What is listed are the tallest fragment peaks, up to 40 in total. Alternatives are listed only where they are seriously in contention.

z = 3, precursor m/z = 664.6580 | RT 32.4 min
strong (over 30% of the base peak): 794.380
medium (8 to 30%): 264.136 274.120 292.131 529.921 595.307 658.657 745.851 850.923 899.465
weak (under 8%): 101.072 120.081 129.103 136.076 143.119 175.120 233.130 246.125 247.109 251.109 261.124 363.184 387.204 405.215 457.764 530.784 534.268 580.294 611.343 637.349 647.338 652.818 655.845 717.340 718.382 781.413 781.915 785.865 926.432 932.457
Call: QYIPGEDELEAVREMGR
Posterior probability: 0.99
Close rivals: n/a
Modifications: none | Elemental formula: C84H134N24O30S | Monoisotopic mass: 1990.9418 Da | Explained intensity: 77% | Bonds covered: 10 of 16 | Protein: Flavorubredoxin (SAMN02745219_01640, A0A1M6G5M6) | Location: 368-384 | Observed mass: 1990.952 Da | Stretches of unproven order: L9-E14, M15-G16
Fragment assignments: 101.072 a1, 136.076 Imm-Y, 175.120 y1, 264.136 a2, 274.120 b2-H2O, 292.131 b2, 363.184 y3, 387.204 b3-H2O, 405.215 b3, 529.921 y14+++, 530.784 y9++, 595.307 y10++, 652.818 y11++, 658.657 parent-H2O+++, 717.340 y12++, 745.851 y13++, 785.865 y14-NH3++, 794.380 y14++, 850.923 y15++, 932.457 y16++

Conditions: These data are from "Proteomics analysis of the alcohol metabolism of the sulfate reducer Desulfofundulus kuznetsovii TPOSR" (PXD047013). The specimen is from Desulfofundulus sp. TPOSR. Experimental condition: strain: TPOSR (DSM 110707); genome: GCF_011393055.1; material: cells; treatment: methanol (20 mM) as electron donor; time: mid-exponential phase. Peptides were generated by digestion with trypsin. Fragmentation by HCD; spectra measured on Orbitrap Exploris 480.